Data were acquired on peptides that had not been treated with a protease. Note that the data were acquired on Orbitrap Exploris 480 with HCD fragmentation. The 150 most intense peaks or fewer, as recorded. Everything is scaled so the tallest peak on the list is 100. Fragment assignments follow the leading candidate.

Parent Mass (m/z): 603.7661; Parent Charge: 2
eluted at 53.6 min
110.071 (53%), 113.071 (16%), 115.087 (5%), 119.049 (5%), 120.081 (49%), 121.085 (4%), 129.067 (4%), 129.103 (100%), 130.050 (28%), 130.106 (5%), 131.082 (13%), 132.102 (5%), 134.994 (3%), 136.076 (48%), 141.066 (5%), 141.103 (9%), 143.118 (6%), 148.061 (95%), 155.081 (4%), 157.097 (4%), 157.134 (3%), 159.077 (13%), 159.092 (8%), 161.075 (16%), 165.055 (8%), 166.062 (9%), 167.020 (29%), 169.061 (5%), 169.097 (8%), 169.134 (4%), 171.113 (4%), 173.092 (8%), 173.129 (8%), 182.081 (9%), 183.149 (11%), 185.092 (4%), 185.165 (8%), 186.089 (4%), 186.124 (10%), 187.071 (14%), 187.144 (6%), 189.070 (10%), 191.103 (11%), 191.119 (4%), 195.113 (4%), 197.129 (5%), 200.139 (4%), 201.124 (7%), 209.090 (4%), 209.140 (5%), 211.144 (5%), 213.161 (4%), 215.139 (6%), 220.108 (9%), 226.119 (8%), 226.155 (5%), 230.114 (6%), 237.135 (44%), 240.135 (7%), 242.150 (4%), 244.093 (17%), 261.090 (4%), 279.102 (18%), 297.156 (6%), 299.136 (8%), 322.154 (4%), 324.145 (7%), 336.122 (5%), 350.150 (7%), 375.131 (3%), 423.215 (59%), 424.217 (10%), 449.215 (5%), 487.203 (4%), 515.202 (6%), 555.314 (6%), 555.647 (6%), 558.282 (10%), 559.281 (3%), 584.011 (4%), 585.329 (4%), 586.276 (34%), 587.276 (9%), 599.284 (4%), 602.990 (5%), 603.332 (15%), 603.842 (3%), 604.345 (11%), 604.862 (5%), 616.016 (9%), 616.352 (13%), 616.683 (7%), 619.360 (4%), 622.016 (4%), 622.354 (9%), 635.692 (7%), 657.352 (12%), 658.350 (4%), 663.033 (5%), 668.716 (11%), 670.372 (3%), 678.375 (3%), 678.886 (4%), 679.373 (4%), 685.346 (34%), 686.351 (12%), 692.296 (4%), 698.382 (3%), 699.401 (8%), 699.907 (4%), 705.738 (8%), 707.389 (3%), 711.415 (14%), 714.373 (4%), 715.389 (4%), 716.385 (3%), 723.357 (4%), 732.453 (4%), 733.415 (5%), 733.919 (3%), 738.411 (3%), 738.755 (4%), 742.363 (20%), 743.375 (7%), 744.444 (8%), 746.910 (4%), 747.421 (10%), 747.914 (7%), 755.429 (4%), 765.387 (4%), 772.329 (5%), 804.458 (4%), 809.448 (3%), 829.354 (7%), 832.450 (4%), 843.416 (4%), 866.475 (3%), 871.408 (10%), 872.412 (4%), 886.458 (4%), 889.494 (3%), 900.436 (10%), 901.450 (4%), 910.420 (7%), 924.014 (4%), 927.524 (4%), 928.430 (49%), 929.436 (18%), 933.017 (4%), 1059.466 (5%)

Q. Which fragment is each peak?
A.
m/z 148.061: y1 +E
m/z 279.102: y2 +M
m/z 336.122: y3 +G
m/z 237.135: b2 +VH
m/z 423.215: b3 +W
m/z 586.276: b4 +Y
m/z 685.346: b5 +V
m/z 742.363: b6 +G
m/z 871.408: b7 +E
m/z 928.430: b8 +G
m/z 1059.466: b9 +M
m/z 130.050: y1-H2O
m/z 261.090: y2-H2O
m/z 910.420: b8-H2O
m/z 209.140: a2
m/z 558.282: a4
m/z 657.352: a5
m/z 714.373: a6
m/z 843.416: a7
m/z 900.436: a8
m/z 129.103: internal VG-CO
m/z 157.097: internal VG
m/z 159.077: internal GE-CO
m/z 161.075: internal GM-CO
m/z 169.061: internal GE-H2O
m/z 187.071: internal GE
m/z 189.070: internal GM
m/z 244.093: internal GEG
m/z 322.154: internal WY-CO
m/z 324.145: internal HW
m/z 350.150: internal WY
m/z 375.131: internal GEGM
m/z 449.215: internal WYV
m/z 110.071: imm. H
m/z 136.076: imm. Y
m/z 159.092: imm. W
m/z 130.106: internal VG-CO iso1
m/z 424.217: b3 iso1
m/z 559.281: a4 iso1
m/z 587.276: b4 iso1
m/z 658.350: a5 iso1
m/z 686.351: b5 iso1
m/z 872.412: b7 iso1
m/z 929.436: b8 iso1

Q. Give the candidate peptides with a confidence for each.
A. VHWYVGEGME
Posterior probability: 99%
Could also be: none in contention

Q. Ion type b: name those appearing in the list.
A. b2, b3, b4, b5, b6, b7, b8 and b9.

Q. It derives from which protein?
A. Tubulin alpha-1A chain (TUBA1A, Q71U36, Homo sapiens), residues 405 to 414 (shared; other genes: 6).

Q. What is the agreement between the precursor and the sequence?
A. The theoretical m/z is 603.7660, which gives an error of +0.1 ppm.

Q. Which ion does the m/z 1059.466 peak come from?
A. The ion b9 accounts for m/z 1059.466: the first 9 residues (VHWYVGEGM), charge 1+.